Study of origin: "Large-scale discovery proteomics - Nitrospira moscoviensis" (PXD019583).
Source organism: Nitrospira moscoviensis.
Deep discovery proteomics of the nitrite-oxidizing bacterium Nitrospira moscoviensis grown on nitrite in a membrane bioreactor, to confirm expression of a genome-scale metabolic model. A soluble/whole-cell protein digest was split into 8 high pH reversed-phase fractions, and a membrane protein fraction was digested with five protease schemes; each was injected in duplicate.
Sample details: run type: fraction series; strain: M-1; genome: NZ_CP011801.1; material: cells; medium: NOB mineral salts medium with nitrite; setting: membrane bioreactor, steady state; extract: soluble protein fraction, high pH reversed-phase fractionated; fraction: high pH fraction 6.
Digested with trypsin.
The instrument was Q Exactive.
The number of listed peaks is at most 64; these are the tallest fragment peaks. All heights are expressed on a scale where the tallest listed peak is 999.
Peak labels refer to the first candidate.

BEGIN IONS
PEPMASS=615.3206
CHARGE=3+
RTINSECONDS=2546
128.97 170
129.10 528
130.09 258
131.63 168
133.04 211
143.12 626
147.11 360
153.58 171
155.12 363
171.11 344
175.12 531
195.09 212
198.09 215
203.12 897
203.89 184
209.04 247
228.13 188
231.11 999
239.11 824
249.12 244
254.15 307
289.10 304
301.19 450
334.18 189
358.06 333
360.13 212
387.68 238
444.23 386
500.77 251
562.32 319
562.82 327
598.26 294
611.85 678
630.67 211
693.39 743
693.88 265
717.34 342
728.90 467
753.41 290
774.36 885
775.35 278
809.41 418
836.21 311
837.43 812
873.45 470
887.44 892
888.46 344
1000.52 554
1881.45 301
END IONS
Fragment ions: y1 +R at 175.12 | y6 at 753.41 | y10^2 at 562.32 | y11^2 +V at 611.85 | y12^2 +Y at 693.39 | y13^2 +A at 728.90 | y15^2 +GC(cam) at 837.43 | b2 +VA at 171.11 | b3 +G at 228.13 | b8-H2O at 774.36 | a2 at 143.12 | internal-AGC(cam) at 289.10 | imm C(cam) at 133.04 | y10^2 iso1 at 562.82
Candidate: VAGC(cam)AYVATVVPNNPRR [confident]
Modifications: carbamidomethylation on C4 | Elemental formula: C79H130N26O23S | Precursor error: -6.7 ppm | Matched intensity: 34% | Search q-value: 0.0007 | Protein: 2-oxoacid:ferredoxin oxidoreductase, beta subunit (forB, A0A0K2G8D4) | Protein positions: 197-213 | Precursor neutral mass: 1842.940 Da | Order taken from the database: V1-A2, A8-V11, P12-R16